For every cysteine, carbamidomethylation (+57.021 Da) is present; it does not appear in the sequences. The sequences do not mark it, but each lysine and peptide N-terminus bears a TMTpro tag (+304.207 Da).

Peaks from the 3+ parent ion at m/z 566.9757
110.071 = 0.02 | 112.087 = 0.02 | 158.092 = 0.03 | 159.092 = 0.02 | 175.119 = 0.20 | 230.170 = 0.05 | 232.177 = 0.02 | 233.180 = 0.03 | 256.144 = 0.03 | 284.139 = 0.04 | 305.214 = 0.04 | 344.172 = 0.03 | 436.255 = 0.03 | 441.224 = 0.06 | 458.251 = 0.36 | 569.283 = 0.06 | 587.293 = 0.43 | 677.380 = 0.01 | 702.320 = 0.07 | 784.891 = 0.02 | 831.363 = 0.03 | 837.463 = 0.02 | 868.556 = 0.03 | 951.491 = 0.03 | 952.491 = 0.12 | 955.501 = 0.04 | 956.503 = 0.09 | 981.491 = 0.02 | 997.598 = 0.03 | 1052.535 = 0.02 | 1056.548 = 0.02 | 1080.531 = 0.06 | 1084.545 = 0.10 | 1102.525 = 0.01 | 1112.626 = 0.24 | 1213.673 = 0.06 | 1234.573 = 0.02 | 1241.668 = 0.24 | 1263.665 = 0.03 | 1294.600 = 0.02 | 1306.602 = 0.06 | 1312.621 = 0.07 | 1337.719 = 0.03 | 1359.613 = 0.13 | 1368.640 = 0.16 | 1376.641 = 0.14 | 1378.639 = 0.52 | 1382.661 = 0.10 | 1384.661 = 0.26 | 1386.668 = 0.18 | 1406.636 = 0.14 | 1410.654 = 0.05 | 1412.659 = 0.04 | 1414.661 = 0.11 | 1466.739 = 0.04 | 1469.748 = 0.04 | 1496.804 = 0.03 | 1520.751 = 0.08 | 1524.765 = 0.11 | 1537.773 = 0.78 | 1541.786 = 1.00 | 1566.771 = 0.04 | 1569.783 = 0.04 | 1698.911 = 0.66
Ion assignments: y1 +R at 175.119; y3 +PW at 458.251; y4 +E at 587.293; y5 +D at 702.320; y6 +E at 831.363; y7 +K at 1263.665; b1 +M at 436.255; b2 +K at 868.556; b3 +E at 997.598; b4 +D at 1112.626; b5 +E at 1241.668; y1-NH3 at 158.092; y2-NH3 at 344.172; y3-NH3 at 441.224; y4-H2O at 569.283; a5 at 1213.673; precursor at 1698.911; internal KED at 677.380; immonium R-NH3 at 112.087; immonium W at 159.092; intact tag at 305.214
Candidate: MKEDEPWR
Confidence in the match: 99%
Modified residues: only the fixed ones
Elemental formula: C63[13C]14H121N15[15N]4O21S
Explained intensity: 35%
Bonds covered: 6 of 7
Precursor neutral mass: 1697.905 Da
Order not shown by the fragments: P6-W7

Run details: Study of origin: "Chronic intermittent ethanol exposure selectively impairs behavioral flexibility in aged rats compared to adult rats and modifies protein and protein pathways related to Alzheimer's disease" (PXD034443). The sample derives from Rattus norvegicus. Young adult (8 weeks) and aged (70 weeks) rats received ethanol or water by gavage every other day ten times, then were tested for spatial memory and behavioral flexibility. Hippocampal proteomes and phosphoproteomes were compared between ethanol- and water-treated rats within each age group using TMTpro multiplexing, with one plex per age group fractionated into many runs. Experimental condition: material: hippocampus; time: aged (70 weeks old at start); tmt mix: ethanol gavage and water gavage rats; fraction: 1. Proteins were cut into peptides with trypsin. Mass spectrometer used: Q Exactive HF.